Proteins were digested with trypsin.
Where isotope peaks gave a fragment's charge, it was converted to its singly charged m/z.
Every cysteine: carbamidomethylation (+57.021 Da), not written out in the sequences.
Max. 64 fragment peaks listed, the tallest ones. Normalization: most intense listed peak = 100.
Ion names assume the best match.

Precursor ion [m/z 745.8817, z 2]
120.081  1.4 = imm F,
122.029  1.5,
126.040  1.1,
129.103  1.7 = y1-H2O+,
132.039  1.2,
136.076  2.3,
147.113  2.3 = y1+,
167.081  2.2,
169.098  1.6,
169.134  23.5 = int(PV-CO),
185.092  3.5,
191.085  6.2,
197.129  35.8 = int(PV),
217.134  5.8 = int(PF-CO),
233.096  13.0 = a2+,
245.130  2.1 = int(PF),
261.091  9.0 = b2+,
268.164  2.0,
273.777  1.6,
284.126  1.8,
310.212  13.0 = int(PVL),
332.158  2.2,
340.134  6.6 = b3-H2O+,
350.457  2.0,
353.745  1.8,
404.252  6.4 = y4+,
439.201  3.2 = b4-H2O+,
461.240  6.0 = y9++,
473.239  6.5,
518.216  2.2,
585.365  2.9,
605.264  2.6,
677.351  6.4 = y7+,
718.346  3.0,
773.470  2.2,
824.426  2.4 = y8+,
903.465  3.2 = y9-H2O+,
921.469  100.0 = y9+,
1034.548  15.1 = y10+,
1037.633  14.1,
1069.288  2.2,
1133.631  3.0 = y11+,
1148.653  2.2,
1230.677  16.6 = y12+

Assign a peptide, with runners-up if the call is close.
EMPVLPFSGESLGK
Est. probability: 99%
Runners-up: none

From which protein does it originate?
Serine hydrolase-like protein (LOC113492367, A0A7E5VBI5, Trichoplusia ni), residues 234 to 247.

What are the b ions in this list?
b2.

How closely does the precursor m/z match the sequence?
Taking 745.8816 as the calculated m/z, the error equals +0.1 ppm.

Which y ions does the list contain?
y1, y4, y7, y8, y9, y10, y11 and y12.